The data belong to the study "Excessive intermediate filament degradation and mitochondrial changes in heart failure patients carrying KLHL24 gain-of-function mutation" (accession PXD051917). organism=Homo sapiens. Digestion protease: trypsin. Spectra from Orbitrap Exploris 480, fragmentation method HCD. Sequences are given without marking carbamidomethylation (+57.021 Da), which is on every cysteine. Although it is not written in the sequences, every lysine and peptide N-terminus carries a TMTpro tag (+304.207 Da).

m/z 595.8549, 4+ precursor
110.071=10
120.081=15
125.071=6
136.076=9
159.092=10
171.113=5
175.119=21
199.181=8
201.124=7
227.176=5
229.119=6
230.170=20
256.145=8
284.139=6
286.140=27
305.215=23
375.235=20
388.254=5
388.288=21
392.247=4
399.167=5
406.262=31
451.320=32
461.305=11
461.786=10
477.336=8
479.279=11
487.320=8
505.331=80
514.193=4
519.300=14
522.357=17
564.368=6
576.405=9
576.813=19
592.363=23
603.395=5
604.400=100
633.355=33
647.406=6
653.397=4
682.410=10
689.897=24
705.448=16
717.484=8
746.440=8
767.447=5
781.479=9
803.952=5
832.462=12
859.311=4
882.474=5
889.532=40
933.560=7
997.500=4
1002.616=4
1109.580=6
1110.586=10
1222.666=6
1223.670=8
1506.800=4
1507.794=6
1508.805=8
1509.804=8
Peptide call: TVVLGDLLIDDKDTVR - secure
Mods: only the fixed ones
Theoretical neutral mass: 2379.3870 Da
Cleavages seen: 13 of 15
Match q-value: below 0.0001
From protein: 5'(3')-deoxyribonucleotidase, cytosolic type (NT5C, Q8TCD5)
Taxon: Homo sapiens
Residues the ladder does not order: K12-D13, T14-V15
Annotated peaks: int LG (171.113); y1+ (175.119); int LL-CO (199.181); int TV (201.124); int LL (227.176); int DL (229.119); int LGD (286.140); whole tag (305.215); y3+ (375.235); b1+ (406.262); y5++ (461.786); a2+ (477.336); b2-H2O+ (487.320); b2+ (505.331); y6++ (519.300); a3+ (576.405); y7++ (576.813); b3+ (604.400); y8++ (633.355); y9++ (689.897); b4+ (717.484); y10++ (746.440); y11++ (803.952); y12++ (832.462); b6+ (889.532); b7+ (1002.616)